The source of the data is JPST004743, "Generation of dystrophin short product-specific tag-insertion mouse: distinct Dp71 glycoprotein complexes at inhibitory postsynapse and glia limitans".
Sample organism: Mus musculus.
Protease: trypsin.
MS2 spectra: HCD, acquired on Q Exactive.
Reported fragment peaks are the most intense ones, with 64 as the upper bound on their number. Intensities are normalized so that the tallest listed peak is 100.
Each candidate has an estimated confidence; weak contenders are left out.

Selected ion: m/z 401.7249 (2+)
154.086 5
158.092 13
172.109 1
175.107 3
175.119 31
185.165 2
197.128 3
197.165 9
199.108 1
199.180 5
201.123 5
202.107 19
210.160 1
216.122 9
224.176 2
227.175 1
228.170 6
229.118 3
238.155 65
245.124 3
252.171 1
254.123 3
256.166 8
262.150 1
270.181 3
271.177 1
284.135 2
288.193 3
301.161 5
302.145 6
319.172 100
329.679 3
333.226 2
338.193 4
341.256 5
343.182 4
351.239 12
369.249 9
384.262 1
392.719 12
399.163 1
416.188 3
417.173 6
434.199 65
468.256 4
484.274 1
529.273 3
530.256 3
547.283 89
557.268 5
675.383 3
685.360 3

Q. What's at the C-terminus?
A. It is arginine (R).

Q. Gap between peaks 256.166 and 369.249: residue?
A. Peak-to-peak difference 113.083; matches leucine or isoleucine (L/I), residue mass 113.084.

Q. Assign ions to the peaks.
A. 158.092 [y1-NH3], 175.119 [y1], 201.123 [int(LD-CO)], 228.170 [a2], 229.118 [int(LD)], 238.155 [b2-H2O], 245.124 [y2-NH3], 256.166 [b2], 262.150 [y2], 301.161 [y3-H2O], 302.145 [y3-NH3], 319.172 [y3], 329.679 [y6-NH3^2], 338.193 [y6^2], 341.256 [a3], 351.239 [b3-H2O], 369.249 [b3], 392.719 [precursor-H2O^2], 416.188 [y4-H2O], 417.173 [y4-NH3], 434.199 [y4], 484.274 [b4], 529.273 [y5-H2O], 530.256 [y5-NH3], 547.283 [y5], 675.383 [y6]

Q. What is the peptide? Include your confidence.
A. [Formyl]-VKLDGSR
How sure: 0.90

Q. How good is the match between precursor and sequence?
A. The m/z should be 401.7245 in theory, so the error is +1.0 ppm.

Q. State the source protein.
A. Small ribosomal subunit protein eS7 (Rps7, P62082), residues 146 to 152.

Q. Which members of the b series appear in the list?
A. b2, b3 and b4.

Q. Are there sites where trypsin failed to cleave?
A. The sequence shows 1: after K2.